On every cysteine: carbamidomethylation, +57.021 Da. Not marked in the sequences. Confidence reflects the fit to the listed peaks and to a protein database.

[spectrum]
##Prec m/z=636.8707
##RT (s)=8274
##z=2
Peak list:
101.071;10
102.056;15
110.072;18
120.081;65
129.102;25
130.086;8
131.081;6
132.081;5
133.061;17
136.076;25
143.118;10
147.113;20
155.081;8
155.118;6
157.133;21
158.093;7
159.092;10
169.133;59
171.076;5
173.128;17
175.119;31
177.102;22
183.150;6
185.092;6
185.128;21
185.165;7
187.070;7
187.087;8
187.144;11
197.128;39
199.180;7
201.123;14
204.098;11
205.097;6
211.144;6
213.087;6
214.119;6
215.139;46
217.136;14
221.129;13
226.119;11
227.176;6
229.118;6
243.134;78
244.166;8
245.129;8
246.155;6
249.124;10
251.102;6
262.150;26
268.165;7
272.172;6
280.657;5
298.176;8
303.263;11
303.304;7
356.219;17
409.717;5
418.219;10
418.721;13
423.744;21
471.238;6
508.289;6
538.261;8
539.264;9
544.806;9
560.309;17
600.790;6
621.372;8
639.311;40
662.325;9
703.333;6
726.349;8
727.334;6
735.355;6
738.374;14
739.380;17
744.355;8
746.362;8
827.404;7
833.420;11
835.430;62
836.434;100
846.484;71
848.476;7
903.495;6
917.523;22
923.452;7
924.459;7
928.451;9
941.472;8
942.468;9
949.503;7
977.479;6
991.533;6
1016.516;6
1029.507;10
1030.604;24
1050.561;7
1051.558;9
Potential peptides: {"LEIAPQIYGLR": "almost certain, 99%"}
Error: +2.4 ppm; Explained intensity: 25%; Backbone bonds with an ion: 6 of 10; Source protein: TBC1 domain family member 5 (TBC1D5, Q92609); Protein positions: 323-333; Measured neutral mass: 1271.727 Da; Order not fixed by the main ion series: L1-E2, P5-Q6, Y8-L10
What each peak is: 101.071 [immonium Q], 102.056 [immonium E], 136.076 [immonium Y], 158.093 [y1-NH3], 175.119 [y1], 215.139 [a2], 243.134 [b2], 356.219 [b3], 423.744 [y7++], 508.289 [y4], 621.372 [y5], 846.484 [y7], 917.523 [y8], 1030.604 [y9]
Likely interfering peptide: LATQSNEITIPVTFESR, charge 3, m/z 636.00; its peaks: 185.128 [b2], 262.150 [y2], 538.261 [y4], 639.311 [y5], 738.374 [y6], 744.355 [b7], 835.430 [y7]

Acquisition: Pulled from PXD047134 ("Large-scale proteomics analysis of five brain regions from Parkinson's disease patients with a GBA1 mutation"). Derived from Homo sapiens. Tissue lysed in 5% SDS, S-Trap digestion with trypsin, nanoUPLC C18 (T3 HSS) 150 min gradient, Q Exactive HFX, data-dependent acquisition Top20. Conditions of this sample: material: brain tissue; clinical group: control. Proteins were subjected to digestion with trypsin. MS2 fragmentation method: HCD.